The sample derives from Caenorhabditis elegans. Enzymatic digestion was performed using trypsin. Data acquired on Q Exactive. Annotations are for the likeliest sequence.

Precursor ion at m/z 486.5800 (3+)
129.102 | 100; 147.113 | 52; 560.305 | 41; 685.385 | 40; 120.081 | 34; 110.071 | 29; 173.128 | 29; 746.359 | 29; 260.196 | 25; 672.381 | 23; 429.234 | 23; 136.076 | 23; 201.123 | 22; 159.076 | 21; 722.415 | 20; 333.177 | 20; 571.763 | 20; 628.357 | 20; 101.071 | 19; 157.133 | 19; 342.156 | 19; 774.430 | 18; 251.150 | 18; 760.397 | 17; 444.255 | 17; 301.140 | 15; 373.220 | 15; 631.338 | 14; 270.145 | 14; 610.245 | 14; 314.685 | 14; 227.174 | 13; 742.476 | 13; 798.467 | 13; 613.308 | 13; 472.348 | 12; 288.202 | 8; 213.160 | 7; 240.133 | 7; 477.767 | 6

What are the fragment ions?
147.113: y1, 333.177: y3, 560.305: y6, 631.338: y7, 746.359: y8, 342.156: b3, 613.308: b6, 129.102: y1-H2O, 429.234: y4-NH3, 110.071: Imm-H, 120.081: Imm-F

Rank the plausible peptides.
* GHFIGTVDAGGIGEK	fairly confident

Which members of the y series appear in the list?
y1, y3, y6, y7 and y8.

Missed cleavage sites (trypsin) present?
Zero missed sites.

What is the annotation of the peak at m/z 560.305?
The signal at m/z 560.305 is annotated y6: the last 6 residues (GGIGEK), charge 1+.